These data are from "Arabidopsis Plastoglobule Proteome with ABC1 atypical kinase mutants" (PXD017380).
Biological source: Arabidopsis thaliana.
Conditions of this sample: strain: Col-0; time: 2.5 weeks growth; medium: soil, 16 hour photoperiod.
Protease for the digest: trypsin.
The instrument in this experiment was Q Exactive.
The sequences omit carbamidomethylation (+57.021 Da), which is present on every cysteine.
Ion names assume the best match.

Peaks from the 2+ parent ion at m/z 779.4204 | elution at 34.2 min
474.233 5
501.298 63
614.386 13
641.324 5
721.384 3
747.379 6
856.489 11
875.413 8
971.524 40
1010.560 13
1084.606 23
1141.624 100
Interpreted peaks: b5 at 474.23; y5 at 501.30; y6 at 614.39; y8 at 856.49; y9 at 971.52; y10 at 1084.61; y11 at 1141.62
Candidates: {"MATLGIDNQLPTGVK": "strong"}
Monoisotopic mass: 1556.8232 Da; Mass error: +1.9 ppm; Source protein: Phytyl ester synthase 1, chloroplastic (PES1, Q9ZVN2); Location: 262-276